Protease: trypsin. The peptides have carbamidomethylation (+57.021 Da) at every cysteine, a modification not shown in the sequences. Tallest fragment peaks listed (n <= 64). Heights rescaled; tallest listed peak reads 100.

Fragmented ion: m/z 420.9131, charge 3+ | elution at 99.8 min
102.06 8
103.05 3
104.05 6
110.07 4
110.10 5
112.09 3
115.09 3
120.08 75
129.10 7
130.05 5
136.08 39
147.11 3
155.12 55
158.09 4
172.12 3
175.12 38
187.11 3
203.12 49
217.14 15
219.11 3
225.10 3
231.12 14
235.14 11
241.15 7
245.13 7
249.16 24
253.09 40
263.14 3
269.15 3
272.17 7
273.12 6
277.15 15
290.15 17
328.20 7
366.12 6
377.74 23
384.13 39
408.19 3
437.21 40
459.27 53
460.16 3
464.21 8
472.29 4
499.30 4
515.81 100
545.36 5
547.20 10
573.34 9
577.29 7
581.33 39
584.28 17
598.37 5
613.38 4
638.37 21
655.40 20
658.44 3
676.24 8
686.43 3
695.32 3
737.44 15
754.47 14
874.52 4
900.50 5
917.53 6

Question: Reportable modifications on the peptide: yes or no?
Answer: None to report.

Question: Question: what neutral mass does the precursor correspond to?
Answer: The value is 1259.717 Da, the product of (m/z − 1.00728) and 3.

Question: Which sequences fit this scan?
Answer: VMLYVGGLRPR 0.99

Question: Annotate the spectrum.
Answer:
104.05 → M immonium
112.09 → R-17 immonium
136.08 → Y immonium
158.09 → y1-17
175.12 → y1
203.12 → a2
217.14 → internal-ML-28
231.12 → b2
235.14 → internal-YV-28
245.13 → internal-ML
249.16 → internal-LY-28
263.14 → internal-YV
272.17 → y2
277.15 → internal-LY
328.20 → y6(2+)
377.74 → y7(2+)
408.19 → internal-MLY
459.27 → y8(2+)
515.81 → y9(2+)
581.33 → y10(2+)
598.37 → y5
638.37 → y6-17
655.40 → y6
737.44 → y7-17
754.47 → y7
900.50 → y8-17
917.53 → y8

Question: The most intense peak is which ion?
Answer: Ion: y9(2+). m/z: 515.81. Corresponds to the last 9 residues (LYVGGLRPR), charge 2+.

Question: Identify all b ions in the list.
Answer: b2.

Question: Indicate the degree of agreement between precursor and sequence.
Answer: m/z calculated: 420.9130. Resulting error: +0.2 ppm.

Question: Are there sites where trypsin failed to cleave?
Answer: Zero.